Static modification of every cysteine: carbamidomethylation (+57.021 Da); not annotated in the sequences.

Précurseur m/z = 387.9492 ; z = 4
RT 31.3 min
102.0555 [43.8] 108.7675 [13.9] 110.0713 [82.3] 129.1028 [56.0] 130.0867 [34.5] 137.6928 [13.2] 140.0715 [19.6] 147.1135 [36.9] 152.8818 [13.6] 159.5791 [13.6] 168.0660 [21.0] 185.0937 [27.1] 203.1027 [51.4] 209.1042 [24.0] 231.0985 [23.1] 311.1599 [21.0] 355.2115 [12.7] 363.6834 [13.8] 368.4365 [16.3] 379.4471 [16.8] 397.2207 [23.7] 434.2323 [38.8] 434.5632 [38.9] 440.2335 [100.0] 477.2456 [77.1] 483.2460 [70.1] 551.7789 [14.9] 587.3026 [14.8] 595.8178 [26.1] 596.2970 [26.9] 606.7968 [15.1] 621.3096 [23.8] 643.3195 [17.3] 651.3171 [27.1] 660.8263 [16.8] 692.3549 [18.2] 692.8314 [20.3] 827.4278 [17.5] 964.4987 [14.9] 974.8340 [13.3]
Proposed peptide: TEEERVIAHEHAK (firm, 99%)
Modifications: none
Formula: C65H105N21O23
Explained intensity: 55%
Bonds covered: 7 of 12
Annotation:
440.2335  y11^3
110.0713  H immonium
483.2460  y12^3
129.1028  y1-18
203.1027  a2
102.0555  E immonium
147.1135  y1
130.0867  y1-17
209.1042  internal AH
621.3096  y5
397.2207  y10^3
231.0985  b2
311.1599  y5^2
692.8314  b12-18^2
692.3549  y6
355.2115  y3

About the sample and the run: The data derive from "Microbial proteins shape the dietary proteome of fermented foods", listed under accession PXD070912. Recorded for this sample: material: tempeh; extract: SDS lysate, S-Trap tryptic peptides. For digestion, trypsin was used. Acquisition: HCD on Orbitrap Exploris 480.